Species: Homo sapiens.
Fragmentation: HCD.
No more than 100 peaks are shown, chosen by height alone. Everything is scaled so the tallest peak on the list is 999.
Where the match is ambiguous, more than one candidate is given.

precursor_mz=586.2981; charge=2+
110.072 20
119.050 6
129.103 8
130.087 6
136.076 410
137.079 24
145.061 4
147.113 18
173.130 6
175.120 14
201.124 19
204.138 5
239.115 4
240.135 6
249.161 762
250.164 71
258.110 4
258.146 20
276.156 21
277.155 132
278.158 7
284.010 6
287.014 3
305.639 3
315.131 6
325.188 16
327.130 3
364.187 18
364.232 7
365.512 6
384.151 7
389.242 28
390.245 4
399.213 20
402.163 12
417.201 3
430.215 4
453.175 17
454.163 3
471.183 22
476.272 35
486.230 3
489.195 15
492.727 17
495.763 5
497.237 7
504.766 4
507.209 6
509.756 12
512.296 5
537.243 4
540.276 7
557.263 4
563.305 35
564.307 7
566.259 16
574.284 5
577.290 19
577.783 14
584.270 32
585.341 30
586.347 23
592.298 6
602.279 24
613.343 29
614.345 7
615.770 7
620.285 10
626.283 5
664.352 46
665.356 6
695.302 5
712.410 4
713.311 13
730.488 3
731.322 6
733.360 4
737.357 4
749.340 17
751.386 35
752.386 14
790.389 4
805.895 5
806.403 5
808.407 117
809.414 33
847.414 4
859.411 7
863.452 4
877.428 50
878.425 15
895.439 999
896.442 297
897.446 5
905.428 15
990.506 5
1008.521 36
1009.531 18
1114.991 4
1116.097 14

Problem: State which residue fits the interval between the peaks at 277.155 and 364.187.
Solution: Measured gap 87.032 versus residue mass 87.032: a match to serine (S).

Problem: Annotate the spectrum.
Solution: y1 = 147.113, y2 = 276.156, y3 = 389.242, y4 = 476.272, y5 = 563.305, y6 = 664.352, y7 = 751.386, y8 = 808.407, y9 = 895.439, y10 = 1008.521, y10²⁺ = 504.766, b2 = 277.155, b3 = 364.187, y1-H2O = 129.103, y1-NH3 = 130.087, y2-H2O = 258.146, y8-H2O = 790.389, y9-H2O = 877.428, y10-H2O = 990.506, y10-H2O²⁺ = 495.763, a2 = 249.161, precursor-H2O²⁺ = 577.290, precursor-NH3²⁺ = 577.783, internal-SG = 145.061, internal-IS-CO = 173.130, internal-IS = 201.124, internal-SSIE = 417.201, immonium Y = 136.076, immonium Y isotope = 137.079, a2 isotope = 250.164, b2 isotope = 278.158, y3 isotope = 390.245, y5 isotope = 564.307, y6 isotope = 665.356, y7 isotope = 752.386, y8 isotope = 809.414, y9-H2O isotope = 878.425, y9 isotope = 896.442, y9 2nd isotope = 897.446, y10 isotope = 1009.531

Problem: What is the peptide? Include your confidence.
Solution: YISGSTSSIEK (confidence 99%)